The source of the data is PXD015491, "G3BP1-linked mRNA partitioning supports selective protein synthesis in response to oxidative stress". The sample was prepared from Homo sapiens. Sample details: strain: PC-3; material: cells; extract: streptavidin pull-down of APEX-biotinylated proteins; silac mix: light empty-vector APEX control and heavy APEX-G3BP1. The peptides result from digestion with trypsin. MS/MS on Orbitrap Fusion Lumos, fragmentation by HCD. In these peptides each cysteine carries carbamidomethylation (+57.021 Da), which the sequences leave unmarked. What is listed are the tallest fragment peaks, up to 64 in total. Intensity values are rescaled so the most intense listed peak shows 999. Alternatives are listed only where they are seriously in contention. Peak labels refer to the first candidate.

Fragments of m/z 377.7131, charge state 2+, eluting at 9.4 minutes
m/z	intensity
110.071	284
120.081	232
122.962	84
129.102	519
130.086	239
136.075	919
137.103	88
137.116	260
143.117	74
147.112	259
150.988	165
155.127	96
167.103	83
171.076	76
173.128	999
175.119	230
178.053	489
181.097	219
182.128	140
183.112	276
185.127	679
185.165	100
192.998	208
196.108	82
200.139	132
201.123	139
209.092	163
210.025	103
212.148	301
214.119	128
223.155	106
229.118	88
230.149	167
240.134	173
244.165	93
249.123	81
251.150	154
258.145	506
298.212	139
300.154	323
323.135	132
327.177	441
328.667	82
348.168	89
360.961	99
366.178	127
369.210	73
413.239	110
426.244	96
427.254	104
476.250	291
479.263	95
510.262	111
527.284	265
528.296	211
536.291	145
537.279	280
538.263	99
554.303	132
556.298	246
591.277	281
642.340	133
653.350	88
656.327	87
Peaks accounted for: 137.12: y1-H2O; 155.13: y1; 173.13: a2; 183.11: b2-H2O; 201.12: b2; 212.15: y2; 327.18: y3; 426.24: y4; 536.29: y5-H2O; 537.28: y5-NH3; 554.30: y5
Likeliest peptide: SIQVDGK(+8.01)
Reliability: 0.99
Theoretical neutral mass: 753.4112 Da | Precursor error: +0.6 ppm | Explained intensity: 24% | Observed mass: 753.412 Da | Order not fixed by the main ion series: S1-I2